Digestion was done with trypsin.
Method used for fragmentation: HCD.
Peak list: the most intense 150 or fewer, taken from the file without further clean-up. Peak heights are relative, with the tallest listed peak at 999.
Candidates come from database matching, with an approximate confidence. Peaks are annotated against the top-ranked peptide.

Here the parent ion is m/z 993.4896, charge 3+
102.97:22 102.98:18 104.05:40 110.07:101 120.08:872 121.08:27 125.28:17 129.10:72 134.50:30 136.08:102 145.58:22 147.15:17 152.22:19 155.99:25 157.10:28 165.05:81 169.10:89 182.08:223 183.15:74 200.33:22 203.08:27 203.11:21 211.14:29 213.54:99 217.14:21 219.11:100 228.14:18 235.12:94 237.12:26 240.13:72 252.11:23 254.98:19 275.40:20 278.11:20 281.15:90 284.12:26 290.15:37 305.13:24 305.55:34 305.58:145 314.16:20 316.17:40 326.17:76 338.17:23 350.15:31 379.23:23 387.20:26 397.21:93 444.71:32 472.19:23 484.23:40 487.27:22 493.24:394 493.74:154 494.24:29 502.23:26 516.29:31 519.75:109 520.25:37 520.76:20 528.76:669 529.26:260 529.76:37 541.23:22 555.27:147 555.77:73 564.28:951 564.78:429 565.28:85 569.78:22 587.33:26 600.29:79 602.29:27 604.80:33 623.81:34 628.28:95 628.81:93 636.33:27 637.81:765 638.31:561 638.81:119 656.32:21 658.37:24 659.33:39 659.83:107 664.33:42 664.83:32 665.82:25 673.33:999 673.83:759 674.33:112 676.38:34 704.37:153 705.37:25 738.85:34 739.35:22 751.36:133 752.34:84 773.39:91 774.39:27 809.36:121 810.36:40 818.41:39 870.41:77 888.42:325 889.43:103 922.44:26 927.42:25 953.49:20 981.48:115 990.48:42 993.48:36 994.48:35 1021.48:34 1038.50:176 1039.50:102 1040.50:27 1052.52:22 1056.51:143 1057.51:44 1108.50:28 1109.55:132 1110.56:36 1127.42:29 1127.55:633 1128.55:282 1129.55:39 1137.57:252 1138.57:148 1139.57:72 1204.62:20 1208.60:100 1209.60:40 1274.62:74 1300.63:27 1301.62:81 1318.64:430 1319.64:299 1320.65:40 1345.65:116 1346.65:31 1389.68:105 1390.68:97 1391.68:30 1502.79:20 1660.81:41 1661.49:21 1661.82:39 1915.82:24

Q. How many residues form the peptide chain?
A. 29 residues in total.

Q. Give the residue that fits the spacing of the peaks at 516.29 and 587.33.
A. The separation is 71.04, consistent with alanine (A) at residue mass 71.04.

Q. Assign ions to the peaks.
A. 182.08 = y1 +Y, 281.15 = y2 +V, 338.17 = y3 +G, 752.34 = y6 +HNY, 809.36 = y7 +G, 922.44 = y8 +L, 1108.50 = y10 +DA, 1318.64 = y12 +PL, 659.83 = y12²⁺, 1389.68 = y13 +A, 235.12 = b2 +HP, 516.29 = b5 +PLA, 587.33 = b6 +A, 658.37 = b7 +A, 773.39 = b8 +D, 387.20 = b8²⁺, 888.42 = b9 +D, 444.71 = b9²⁺, 493.24 = b10²⁺ +P, 1056.51 = b11 +A, 528.76 = b11²⁺, 1127.55 = b12 +A, 564.28 = b12²⁺, 1274.62 = b13 +F, 637.81 = b13²⁺, 1345.65 = b14 +A, 673.33 = b14²⁺, 738.85 = b15²⁺ +M, 1660.81 = b17 +LA, 602.29 = y11-H2O²⁺, 1300.63 = y12-H2O, 1301.62 = y12-NH3, 314.16 = b3-H2O, 870.41 = b9-H2O, 484.23 = b10-H2O²⁺, 1038.50 = b11-H2O, 519.75 = b11-H2O²⁺, 555.27 = b12-H2O²⁺, 628.81 = b13-H2O²⁺, 664.33 = b14-H2O²⁺, 993.48 = parent³⁺, 129.10 = internal-GV-CO, 157.10 = internal-GV, 169.10 = internal-PA, 183.15 = internal-PL-CO, 203.08 = internal-AM, 211.14 = internal-PL, 219.11 = internal-AF, 240.13 = internal-PAA, 252.11 = internal-HN, 278.11 = internal-NY, 284.12 = internal-DPA, 290.15 = internal-AAF, 316.17 = internal-AML, 326.17 = internal-PLD, 350.15 = internal-FAM, 379.23 = internal-PPLA, 397.21 = internal-APLD, 472.19 = internal-GHNY, 104.05 = Imm-M, 110.07 = Imm-H, 120.08 = Imm-F, 136.08 = Imm-Y, 121.08 = Imm-F M+1, 493.74 = b10²⁺ M+1, 494.24 = b10²⁺ M+2, 520.25 = b11-H2O²⁺ M+1, 520.76 = b11-H2O²⁺ M+2, 529.26 = b11²⁺ M+1, 529.76 = b11²⁺ M+2, 555.77 = b12-H2O²⁺ M+1, 564.78 = b12²⁺ M+1, 565.28 = b12²⁺ M+2, 638.31 = b13²⁺ M+1, 638.81 = b13²⁺ M+2, 664.83 = b14-H2O²⁺ M+1, 673.83 = b14²⁺ M+1, 674.33 = b14²⁺ M+2, 739.35 = b15²⁺ M+1, 774.39 = b8 M+1, 810.36 = y7 M+1, 889.43 = b9 M+1, 1039.50 = b11-H2O M+1, 1040.50 = b11-H2O M+2, 1057.51 = b11 M+1, 1128.55 = b12 M+1, 1129.55 = b12 M+2, 1319.64 = y12 M+1, 1320.65 = y12 M+2, 1346.65 = b14 M+1, 1390.68 = y13 M+1, 1391.68 = y13 M+2, 1661.82 = b17 M+1

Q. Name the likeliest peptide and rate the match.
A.
#1 HPPLAAADDPAAFAMLAPLDALGHNYGVY	0.99